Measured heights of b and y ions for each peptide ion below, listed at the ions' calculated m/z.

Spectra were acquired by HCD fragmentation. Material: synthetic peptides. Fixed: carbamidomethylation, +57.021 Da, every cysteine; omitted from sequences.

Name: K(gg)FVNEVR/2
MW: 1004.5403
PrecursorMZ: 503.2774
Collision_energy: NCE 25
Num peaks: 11
175.119 110 y1
274.187 330 y2
390.214 220 b2
403.230 90 y3
489.282 280 b3
517.273 470 y4
603.325 30 b4
616.341 999 y5
732.367 220 b5
763.410 360 y6
831.436 70 b6

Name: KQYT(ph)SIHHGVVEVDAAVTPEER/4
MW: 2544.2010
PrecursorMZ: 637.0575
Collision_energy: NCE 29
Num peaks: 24
175.119 70 y1
265.632 240 y4^2
304.162 140 y2
316.156 130 y5^2
433.204 50 y3
487.229 60 b12^3
520.252 30 b13^3
530.257 959 y4
558.594 220 b14^3
566.750 30 b9^2
582.273 80 b15^3
616.285 110 b10^2
631.305 999 y5
665.819 130 b11^2
672.658 30 b18^3
730.373 719 y6
779.874 160 b13^2
801.410 200 y7
806.376 50 y21^3
837.388 619 b14^2
872.447 50 y8
872.906 350 b15^2
908.425 320 b16^2
957.959 30 b17^2

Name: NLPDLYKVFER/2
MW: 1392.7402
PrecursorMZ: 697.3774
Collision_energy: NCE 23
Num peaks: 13
175.119 20 y1
228.134 110 b2
451.230 20 y3
550.298 20 y4
553.298 10 b5
583.814 999 y9^2
640.356 50 y10^2
678.393 30 y5
716.361 10 b6
841.457 30 y6
954.541 20 y7
1069.568 10 y8
1166.620 260 y9

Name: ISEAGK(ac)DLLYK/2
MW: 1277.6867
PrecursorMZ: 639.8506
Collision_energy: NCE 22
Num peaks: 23
147.113 250 y1
201.123 490 b2
310.176 380 y2
330.166 240 b3
401.203 380 b4
423.260 150 y3
439.753 20 y7^2
458.225 40 b5
475.271 70 y8^2
536.344 100 y4
539.793 629 y9^2
583.309 659 y10^2
628.330 100 b6
651.371 280 y5
743.357 70 b7
821.477 160 y6
856.441 110 b8
878.498 999 y7
949.535 899 y8
969.525 200 b9
1078.578 699 y9
1132.589 160 b10
1165.610 619 y10

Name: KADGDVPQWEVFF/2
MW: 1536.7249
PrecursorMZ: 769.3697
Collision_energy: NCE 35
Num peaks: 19
166.086 320 y1
200.139 20 b2
313.155 999 y2
315.166 40 b3
342.172 20 b7^2
372.188 20 b4
406.201 70 b8^2
487.215 160 b5
499.241 160 b9^2
563.762 190 b10^2
586.283 689 b6
613.296 40 b11^2
683.336 40 b7
727.345 20 y5
811.394 470 b8
952.456 20 y7
997.474 170 b9
1126.516 260 b10
1225.585 70 b11

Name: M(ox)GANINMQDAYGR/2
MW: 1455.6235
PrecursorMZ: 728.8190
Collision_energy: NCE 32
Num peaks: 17
175.119 100 y1
205.064 559 b2
232.140 200 y2
276.101 330 b3
390.144 260 b4
395.204 130 y3
466.241 310 y4
503.228 160 b5
581.268 220 y5
709.326 280 y6
748.312 30 b7
840.367 410 y7
954.410 999 y8
1067.494 370 y9
1181.537 559 y10
1252.574 80 y11
1309.595 100 y12

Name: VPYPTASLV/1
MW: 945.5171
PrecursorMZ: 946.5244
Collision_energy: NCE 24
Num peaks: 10
197.128 30 b2
360.192 40 b3
457.245 30 b4
558.292 90 b5
587.340 999 y6
629.329 290 b6
716.361 210 b7
750.403 260 y7
829.445 559 b8
847.456 220 y8